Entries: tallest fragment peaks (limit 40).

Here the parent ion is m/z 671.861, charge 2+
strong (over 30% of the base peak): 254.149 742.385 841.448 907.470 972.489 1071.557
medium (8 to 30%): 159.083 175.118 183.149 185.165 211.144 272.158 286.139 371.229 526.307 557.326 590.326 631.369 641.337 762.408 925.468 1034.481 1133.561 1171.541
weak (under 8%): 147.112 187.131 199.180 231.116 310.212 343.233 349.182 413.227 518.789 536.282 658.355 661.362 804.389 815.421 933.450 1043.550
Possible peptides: {"GTIVMVTDLHTR": 0.99}
Monoisotopic mass: 1341.7075 Da
Explained intensity: 58%
Cleavages seen: 8 of 11
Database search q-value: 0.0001
Residues the ladder does not order: G1-I3, H10-T11
Fragment ions: 175.118 -> y1, 413.227 -> y3, 526.307 -> y4, 641.337 -> y5, 742.385 -> y6, 841.448 -> y7, 972.489 -> y8, 1071.557 -> y9, 536.282 -> y9++, 272.158 -> b3, 371.229 -> b4, 254.149 -> b3-H2O, 343.233 -> a4, 231.116 -> int VM

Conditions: Species sampled: Arabidopsis thaliana. Experimental condition: strain: PSB-D; material: cell suspension culture. The protease used was trypsin. Measurements were performed with Q Exactive as the instrument.